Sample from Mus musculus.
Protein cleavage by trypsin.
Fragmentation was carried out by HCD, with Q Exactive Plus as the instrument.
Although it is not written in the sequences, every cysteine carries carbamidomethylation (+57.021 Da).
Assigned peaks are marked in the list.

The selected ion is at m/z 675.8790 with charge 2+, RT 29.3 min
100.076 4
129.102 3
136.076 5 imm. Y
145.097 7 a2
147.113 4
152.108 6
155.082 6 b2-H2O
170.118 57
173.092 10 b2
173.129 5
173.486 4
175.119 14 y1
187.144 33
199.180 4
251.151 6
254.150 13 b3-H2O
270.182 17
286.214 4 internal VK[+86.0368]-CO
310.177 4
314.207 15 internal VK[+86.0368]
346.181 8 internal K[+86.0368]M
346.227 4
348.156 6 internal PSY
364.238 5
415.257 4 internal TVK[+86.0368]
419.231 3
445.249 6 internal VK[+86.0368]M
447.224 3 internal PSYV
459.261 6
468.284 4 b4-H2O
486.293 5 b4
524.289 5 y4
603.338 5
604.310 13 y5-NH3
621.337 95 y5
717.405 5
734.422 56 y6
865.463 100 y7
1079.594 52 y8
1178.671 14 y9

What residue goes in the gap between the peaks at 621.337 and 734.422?
The step is 113.085; leucine or isoleucine (L/I) has residue mass 113.084 and matches it.

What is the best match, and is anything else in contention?
- ATVK[+86.0368]MLPSYVR | 90%

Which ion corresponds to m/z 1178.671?
m/z 1178.671 is y9: the last 9 residues (VKMLPSYVR), charge 1+.

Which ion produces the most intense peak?
m/z 865.463 is labelled y7, which refers to the last 7 residues (MLPSYVR), charge 1+.

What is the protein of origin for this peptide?
Hexokinase-1 (Hk1, P17710), residues 563 to 573.